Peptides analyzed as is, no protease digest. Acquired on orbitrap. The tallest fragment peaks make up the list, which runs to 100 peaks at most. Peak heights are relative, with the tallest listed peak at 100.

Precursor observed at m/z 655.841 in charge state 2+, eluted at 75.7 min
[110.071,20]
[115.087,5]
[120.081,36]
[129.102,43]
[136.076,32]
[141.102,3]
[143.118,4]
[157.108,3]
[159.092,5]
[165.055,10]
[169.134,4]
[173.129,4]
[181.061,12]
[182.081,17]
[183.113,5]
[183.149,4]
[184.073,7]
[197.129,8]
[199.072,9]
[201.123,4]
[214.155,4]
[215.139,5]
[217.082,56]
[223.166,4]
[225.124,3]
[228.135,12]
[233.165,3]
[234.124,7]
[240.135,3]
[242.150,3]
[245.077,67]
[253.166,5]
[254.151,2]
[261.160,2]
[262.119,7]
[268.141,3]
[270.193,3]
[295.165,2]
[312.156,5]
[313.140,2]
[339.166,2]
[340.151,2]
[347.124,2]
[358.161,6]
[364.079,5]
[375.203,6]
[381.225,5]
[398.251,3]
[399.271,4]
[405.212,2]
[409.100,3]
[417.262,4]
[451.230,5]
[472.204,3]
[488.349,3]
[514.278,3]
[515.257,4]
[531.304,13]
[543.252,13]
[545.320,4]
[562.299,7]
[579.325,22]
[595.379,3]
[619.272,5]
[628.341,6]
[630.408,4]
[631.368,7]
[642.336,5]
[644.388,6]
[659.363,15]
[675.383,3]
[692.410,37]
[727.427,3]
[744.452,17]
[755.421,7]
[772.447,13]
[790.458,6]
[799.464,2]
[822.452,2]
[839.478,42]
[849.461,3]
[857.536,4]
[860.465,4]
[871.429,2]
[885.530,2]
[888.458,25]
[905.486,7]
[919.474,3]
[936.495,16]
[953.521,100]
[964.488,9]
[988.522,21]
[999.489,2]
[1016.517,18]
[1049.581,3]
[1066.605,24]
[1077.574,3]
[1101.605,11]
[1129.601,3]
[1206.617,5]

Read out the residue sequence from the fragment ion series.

The precursor at m/z 655.841, charge 2+, has a neutral mass of 1309.667 Da.

From the C-terminus, the y series, with water plus one proton (19.018) as its origin:
y1 182.081: +163.063 = Y
y2 295.165: +113.084 = L/I
y4 579.325: +284.160 = a gap that fits Q + R (order open)
y5 692.410: +113.085 = L/I
y6 839.478: +147.068 = F
y7 953.521: +114.043 = N
y8 1066.605: +113.084 = L/I
Between the last y ion and the whole peptide (MH+): 244.07 = a gap that fits D + E, or M(+15.99) + P (order open)

b-ion series, N-terminus onward, starting at 1.007 (a proton):
b2 245.077: +244.070 = a gap that fits D + E, or M(+15.99) + P (order open)
b3 358.161: +113.084 = L/I
b4 472.204: +114.043 = N
b5 619.272: +147.068 = F
b7 888.458: +269.186 = a gap that fits L/I + R (order open)
b8 1016.517: +128.059 = Q
b9 1129.601: +113.084 = L/I
What remains between the final b ion and the whole peptide (MH+, less water)? 163.06 = Y

The complement of y 579.325 lies 156.10 from b 888.458: R

Partial sequence: <gap 244.070>LNFLRQLY. L stands for leucine or isoleucine, which have the same mass.

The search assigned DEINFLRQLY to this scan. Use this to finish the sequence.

244.070 Da is DE, whose residues add up to 244.070.
Calculated mass 1309.667 Da; observed 1309.667 Da.

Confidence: 99%
Explained peaks: [(120.081, "immonium F"), (136.076, "immonium Y"), (182.081, "y1"), (214.155, "int. QL-CO"), (217.082, "a2"), (228.135, "int. IN"), (233.165, "int. FL-CO"), (234.124, "int. NF-CO"), (242.150, "int. QL"), (245.077, "b2"), (261.160, "int. FL"), (262.119, "int. NF"), (270.193, "int. LR"), (295.165, "y2"), (340.151, "b3-H2O"), (358.161, "b3"), (375.203, "int. INF"), (398.251, "int. LRQ"), (405.212, "y3-H2O"), (417.262, "int. FLR"), (472.204, "b4"), (531.304, "int. NFLR"), (545.320, "int. FLRQ"), (562.299, "y4-NH3"), (579.325, "y4"), (619.272, "b5"), (675.383, "y5-NH3"), (692.410, "y5"), (822.452, "y6-NH3"), (839.478, "y6"), (860.465, "a7"), (871.429, "b7-NH3"), (888.458, "b7"), (936.495, "y7-NH3"), (953.521, "y7"), (988.522, "a8"), (999.489, "b8-NH3"), (1016.517, "b8"), (1049.581, "y8-NH3"), (1066.605, "y8"), (1101.605, "a9"), (1129.601, "b9")]